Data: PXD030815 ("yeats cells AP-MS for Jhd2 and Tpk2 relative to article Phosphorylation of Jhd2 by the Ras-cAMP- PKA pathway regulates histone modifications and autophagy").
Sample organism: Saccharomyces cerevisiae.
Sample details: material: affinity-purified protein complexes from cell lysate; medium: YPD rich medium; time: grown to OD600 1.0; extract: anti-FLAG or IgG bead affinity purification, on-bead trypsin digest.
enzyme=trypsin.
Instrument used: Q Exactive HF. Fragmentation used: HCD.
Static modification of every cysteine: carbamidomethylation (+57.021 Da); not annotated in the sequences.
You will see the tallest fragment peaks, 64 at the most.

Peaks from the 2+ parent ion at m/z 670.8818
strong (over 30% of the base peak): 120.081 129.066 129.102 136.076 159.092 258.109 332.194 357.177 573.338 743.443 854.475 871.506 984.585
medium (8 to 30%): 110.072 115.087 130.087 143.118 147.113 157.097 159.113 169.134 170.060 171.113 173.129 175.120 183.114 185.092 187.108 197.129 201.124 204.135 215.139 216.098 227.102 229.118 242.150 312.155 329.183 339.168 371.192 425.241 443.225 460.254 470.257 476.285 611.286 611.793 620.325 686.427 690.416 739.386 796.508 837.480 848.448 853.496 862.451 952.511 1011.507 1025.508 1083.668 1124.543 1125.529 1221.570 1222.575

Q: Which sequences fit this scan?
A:
* GAEVLQGLLQGGAK 99%

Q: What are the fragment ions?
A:
- y8, 743.44
- b3, 258.11
- y10, 984.59
- y9-NH3, 854.48
- y9, 871.51
- b2, 129.07
- y1-H2O, 129.10
- b4, 357.18
- y6, 573.34
- y4, 332.19
- y1, 147.11
- y5, 460.25
- a4, 329.18
- y2-NH3, 201.12
- b4-H2O, 339.17
- y1-NH3, 130.09
- int. LQ, 242.15
- int. GL, 171.11
- int. EV, 229.12
- y7, 686.43
- y11, 1083.67
- int. GL-CO, 143.12
- y5-NH3, 443.23
- b5, 470.26